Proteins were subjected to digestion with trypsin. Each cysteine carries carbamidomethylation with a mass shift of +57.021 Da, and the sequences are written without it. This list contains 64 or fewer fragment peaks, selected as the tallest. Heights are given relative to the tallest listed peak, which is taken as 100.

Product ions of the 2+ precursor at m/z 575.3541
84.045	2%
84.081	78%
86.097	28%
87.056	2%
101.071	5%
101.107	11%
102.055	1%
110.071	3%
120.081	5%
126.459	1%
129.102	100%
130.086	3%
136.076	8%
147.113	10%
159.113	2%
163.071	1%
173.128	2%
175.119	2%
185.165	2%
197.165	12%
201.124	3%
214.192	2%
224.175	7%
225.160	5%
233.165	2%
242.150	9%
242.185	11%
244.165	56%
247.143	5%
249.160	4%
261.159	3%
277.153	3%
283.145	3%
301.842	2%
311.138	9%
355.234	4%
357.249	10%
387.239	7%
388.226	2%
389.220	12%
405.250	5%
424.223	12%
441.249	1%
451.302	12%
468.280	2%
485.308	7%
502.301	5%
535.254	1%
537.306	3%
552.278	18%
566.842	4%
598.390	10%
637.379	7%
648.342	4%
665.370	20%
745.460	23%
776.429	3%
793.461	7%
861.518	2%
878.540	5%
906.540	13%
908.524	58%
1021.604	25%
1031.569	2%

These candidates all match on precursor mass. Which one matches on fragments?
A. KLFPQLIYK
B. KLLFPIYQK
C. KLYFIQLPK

C, KLYFIQLPK. Matches among the b and y ions: 5 for A, 5 for B and 13 for C.

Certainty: firm
Fragment matches:
84.05 imm. Q-NH3
84.08 imm. K-NH3
86.10 imm. L/I
101.07 imm. Q
101.11 a(1)
120.08 imm. F
129.10 y(1)-H2O
130.09 y(1)-NH3
136.08 imm. Y
147.11 y(1)
214.19 a(2)
224.18 b(2)-H2O
225.16 b(2)-NH3
233.17 int. FI-CO
242.15 int. IQ
242.19 b(2)
244.17 y(2)
249.16 int. LY-CO
261.16 int. FI
277.15 int. LY
283.15 int. YF-CO
311.14 int. YF
355.23 int. IQL
357.25 y(3)
387.24 b(3)-H2O
388.23 b(3)-NH3
389.22 int. FIQ
405.25 b(3)
424.22 int. LYF
468.28 y(4)-NH3
485.31 y(4)
502.30 b(8)++
537.31 int. LYFI
552.28 int. YFIQ
566.84 p-NH3++
598.39 y(5)
745.46 y(6)
776.43 b(6)-NH3
793.46 b(6)
906.54 b(7)
908.52 y(7)
1021.60 y(8)